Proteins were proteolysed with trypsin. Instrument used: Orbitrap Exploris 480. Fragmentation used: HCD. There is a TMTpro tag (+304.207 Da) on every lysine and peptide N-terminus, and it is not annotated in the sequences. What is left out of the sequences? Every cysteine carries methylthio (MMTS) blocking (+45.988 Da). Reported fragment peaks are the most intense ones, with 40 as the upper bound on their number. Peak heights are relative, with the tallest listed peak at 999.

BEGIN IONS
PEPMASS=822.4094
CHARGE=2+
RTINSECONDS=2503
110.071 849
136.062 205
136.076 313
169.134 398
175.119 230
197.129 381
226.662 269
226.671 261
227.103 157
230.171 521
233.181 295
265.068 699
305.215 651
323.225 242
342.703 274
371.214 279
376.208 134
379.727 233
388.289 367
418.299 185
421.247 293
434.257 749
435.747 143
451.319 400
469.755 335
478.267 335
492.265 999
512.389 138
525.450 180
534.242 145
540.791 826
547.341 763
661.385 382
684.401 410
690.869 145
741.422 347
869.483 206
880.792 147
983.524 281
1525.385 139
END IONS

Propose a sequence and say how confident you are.
1. ELHGQNPVVTPC (99%)

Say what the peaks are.
y2 = 265.068, b1 = 434.257, b2 = 547.341, b3 = 684.401, b4 = 741.422, b5 = 869.483, b6 = 983.524, b6^2+ = 492.265, b7^2+ = 540.791, internal-PV-CO = 169.134, internal-PV = 197.129, immonium H = 110.071, tag ion = 305.215

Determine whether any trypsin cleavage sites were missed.
It has none.